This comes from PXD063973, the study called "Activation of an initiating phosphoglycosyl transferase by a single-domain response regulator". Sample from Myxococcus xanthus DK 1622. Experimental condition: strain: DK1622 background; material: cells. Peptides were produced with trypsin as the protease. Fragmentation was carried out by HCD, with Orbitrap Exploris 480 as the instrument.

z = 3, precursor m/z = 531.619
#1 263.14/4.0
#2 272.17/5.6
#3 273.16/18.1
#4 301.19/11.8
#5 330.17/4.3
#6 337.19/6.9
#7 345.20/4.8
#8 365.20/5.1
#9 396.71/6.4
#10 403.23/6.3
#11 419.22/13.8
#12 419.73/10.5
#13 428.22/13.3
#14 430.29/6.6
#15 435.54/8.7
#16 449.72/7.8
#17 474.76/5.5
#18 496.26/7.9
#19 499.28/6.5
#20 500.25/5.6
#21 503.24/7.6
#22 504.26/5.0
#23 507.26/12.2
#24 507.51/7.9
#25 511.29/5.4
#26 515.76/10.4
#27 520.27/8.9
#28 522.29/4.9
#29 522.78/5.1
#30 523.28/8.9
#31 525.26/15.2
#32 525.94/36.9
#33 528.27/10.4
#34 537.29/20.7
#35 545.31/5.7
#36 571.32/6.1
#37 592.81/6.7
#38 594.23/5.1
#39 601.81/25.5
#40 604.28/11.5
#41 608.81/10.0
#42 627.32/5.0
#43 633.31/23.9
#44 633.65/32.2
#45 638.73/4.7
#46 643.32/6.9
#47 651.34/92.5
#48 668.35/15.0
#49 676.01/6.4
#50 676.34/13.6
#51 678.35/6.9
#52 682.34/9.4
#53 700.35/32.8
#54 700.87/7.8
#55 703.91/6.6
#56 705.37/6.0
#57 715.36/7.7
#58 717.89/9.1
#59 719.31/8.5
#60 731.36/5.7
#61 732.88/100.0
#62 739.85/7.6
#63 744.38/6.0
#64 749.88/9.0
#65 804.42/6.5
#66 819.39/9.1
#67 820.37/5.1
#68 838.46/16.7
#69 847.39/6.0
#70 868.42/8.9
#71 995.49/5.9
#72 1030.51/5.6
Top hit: KYVETQLADDRVR [almost certain, 99%]
Modified residues: none | Molecular formula: C68H113N21O23 | Calculated mass: 1591.8318 Da | Share of listed intensity explained: 42% | Cleavages seen: 6 of 12 | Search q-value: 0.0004 | Protein: Uncharacterized protein (MXAN_4968, Q1D2J9) | Location: 117-129 | Neutral mass: 1591.835 Da | Order taken from the database: T5-D9, R11-R13
Ion assignments:
430.29: y3
545.31: y4
273.16: y4^2
537.29: y9^2
601.81: y10^2
651.34: y11^2
732.88: y12^2
520.27: b4
643.32: y5-NH3
592.81: y10-H2O^2
503.24: b4-NH3
1030.51: b9-H2O
515.76: b9-H2O^2
700.87: b12-H2O^2
525.94: precursor-NH3^3
263.14: internal YV
330.17: internal VET